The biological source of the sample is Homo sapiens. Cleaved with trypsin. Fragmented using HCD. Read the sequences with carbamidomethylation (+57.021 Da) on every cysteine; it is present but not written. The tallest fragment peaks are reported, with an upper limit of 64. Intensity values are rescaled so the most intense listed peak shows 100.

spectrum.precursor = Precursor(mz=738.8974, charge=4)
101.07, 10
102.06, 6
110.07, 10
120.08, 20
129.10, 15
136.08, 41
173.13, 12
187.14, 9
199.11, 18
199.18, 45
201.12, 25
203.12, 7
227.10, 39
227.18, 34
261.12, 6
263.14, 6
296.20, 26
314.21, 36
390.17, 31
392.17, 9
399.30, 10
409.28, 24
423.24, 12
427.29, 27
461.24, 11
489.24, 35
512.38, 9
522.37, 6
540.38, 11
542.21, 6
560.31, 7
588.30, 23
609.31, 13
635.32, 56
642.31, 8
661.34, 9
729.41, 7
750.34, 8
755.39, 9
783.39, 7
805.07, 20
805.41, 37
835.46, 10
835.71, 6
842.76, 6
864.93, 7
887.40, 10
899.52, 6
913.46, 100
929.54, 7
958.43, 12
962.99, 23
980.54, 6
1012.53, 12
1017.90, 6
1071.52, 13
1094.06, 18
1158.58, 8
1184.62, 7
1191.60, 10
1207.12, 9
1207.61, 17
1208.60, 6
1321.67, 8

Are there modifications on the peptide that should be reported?
The answer is no.

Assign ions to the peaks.
423.24 is y3; 635.32 is y5; 750.34 is y6; 887.40 is y7; 958.43 is y8; 1071.52 is y9; 1184.62 is y10; 1321.67 is y11; 661.34 is y11²⁺; 783.39 is y13²⁺; 864.93 is y14²⁺; 913.46 is y15²⁺; 609.31 is y15³⁺; 962.99 is y16²⁺; 1012.53 is y17²⁺; 1094.06 is y18²⁺; 1158.58 is y19²⁺; 1207.12 is y20²⁺; 805.07 is y20³⁺; 842.76 is y21³⁺; 227.18 is b2; 314.21 is b3; 427.29 is b4; 540.38 is b5; 929.54 is b8; 261.12 is y4-NH3²⁺; 296.20 is b3-H2O; 409.28 is b4-H2O; 522.37 is b5-H2O; 199.18 is a2; 399.30 is a4; 512.38 is a5; 173.13 is internal LS-CO; 199.11 is internal PE-CO; 201.12 is internal LS; 227.10 is internal PE; 263.14 is internal YV; 390.17 is internal PEY; 392.17 is internal PYM; 489.24 is internal PEYV; 588.30 is internal PEYVV; 755.39 is internal PYMIHL; 102.06 is imm. E; 110.07 is imm. H; 120.08 is imm. F; 136.08 is imm. Y; 805.41 is y20³⁺ M+1; 1207.61 is y20²⁺ M+1

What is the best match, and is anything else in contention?
LLSLLPEYVVPYMIHLLAHDPDFTR, confident